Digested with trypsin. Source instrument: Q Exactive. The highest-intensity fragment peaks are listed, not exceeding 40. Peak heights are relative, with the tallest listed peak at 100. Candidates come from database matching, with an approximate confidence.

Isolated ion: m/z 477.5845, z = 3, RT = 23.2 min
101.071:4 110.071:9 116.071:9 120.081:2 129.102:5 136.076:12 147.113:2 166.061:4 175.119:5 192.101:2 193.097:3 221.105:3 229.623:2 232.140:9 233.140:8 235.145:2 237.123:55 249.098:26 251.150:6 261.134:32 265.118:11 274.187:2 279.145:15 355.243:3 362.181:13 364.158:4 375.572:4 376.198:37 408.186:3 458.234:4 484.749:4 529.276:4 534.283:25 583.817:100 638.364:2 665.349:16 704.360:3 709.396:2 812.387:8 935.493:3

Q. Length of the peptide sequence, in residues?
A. Residue count: 13.

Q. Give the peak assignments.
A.
175.119 → y1 +R
232.140 → y2 +G
458.234 → y4 +PE
229.623 → y4++
529.276 → y5 +A
812.387 → y8 +PGE
484.749 → y9++ +R
534.283 → y10++ +V
583.817 → y11++ +V
665.349 → y12++ +Y
265.118 → b2 +TY
221.105 → y4-NH3++
237.123 → a2
355.243 → internal-VVR
136.076 → Y immonium

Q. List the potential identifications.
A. TYVVRPGEAPEGR
ID confidence: firm

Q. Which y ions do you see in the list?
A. y1, y2, y4, y5, y8, y9, y10, y11 and y12.

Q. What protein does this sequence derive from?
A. Multi-pass transmembrane protein (BN1205_046940, B9PUL3), residues 4 to 16; the same sequence is also encoded elsewhere (other genes: 1).